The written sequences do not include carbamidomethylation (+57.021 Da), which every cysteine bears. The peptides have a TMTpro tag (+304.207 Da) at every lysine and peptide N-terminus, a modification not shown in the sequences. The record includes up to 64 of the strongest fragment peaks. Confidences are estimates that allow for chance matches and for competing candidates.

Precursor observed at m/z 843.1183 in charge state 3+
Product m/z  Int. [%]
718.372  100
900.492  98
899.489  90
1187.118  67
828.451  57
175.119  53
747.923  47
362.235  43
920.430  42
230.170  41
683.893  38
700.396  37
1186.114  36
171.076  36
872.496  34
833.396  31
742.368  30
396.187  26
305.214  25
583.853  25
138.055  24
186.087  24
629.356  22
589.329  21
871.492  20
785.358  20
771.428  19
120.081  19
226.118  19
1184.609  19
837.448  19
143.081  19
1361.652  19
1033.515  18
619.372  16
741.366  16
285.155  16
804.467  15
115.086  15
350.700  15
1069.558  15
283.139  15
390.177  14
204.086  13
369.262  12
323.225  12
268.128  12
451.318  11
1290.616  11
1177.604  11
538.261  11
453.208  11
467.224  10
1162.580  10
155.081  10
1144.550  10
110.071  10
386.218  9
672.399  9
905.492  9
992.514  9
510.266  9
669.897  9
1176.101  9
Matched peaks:
m/z 175.119: y1+
m/z 305.214: tag ion
m/z 369.262: b1++
m/z 583.853: b5++
m/z 589.329: y5+
m/z 619.372: b6++
m/z 683.893: b7++
m/z 718.372: y6+
m/z 747.923: b8++
m/z 804.467: b9++
m/z 833.396: y7+
m/z 837.448: precursor-NH3+++
m/z 905.492: b11++
m/z 920.430: y8+
m/z 1033.515: y9+
m/z 1144.550: y10-NH3+
m/z 1290.616: y11+
m/z 1361.652: y12+
Peptide candidates:
  KATQQ(deam)AEQLSN(deam)ELATER (55%)
  KATQ(deam)QAEQLSN(deam)ELATER (40%)
The fragments leave the site open.
Protein's organism: Homo sapiens
Measured neutral mass: 2526.333 Da

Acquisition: Sample species: Homo sapiens. The peptides result from digestion with trypsin. Acquired on Orbitrap Exploris 480 with HCD.